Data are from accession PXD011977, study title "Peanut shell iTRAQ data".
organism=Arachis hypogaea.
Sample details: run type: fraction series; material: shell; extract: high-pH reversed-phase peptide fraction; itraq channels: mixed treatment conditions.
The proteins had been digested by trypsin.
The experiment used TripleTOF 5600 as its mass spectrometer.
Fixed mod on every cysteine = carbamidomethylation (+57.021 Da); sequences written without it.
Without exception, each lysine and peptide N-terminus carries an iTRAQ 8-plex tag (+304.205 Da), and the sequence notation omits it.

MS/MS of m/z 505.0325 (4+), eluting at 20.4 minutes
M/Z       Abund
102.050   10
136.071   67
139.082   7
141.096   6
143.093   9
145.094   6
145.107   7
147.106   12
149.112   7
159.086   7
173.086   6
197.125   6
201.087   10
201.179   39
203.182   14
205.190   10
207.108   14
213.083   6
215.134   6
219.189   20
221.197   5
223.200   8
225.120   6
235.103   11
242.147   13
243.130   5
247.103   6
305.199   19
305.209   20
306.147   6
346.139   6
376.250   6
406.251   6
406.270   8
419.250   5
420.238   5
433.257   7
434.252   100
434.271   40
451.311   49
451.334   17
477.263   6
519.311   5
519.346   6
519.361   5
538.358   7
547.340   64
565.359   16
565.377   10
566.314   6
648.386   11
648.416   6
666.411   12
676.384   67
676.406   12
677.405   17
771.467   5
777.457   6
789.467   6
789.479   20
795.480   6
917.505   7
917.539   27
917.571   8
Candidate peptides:
1. ELELQYAAETNK	0.99
Mods: only the fixed ones | Molecular formula: C75[13C]14H145N21[15N]2O29 | Calculated monoisotopic mass: 2016.0989 Da | Precursor error: +1.0 ppm | Bond coverage: 8 of 11 | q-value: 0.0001 | Precursor neutral mass: 2016.101 Da | Order taken from the database: Y6-E9
Fragment annotation:
internal-YAA: 306.15
b1: 434.25
y1: 451.31
a2: 519.35
b2: 547.34
y2: 565.36
a3: 648.39
y3: 666.41
b3: 676.38
b4-H2O: 771.47
b4: 789.47
b5: 917.54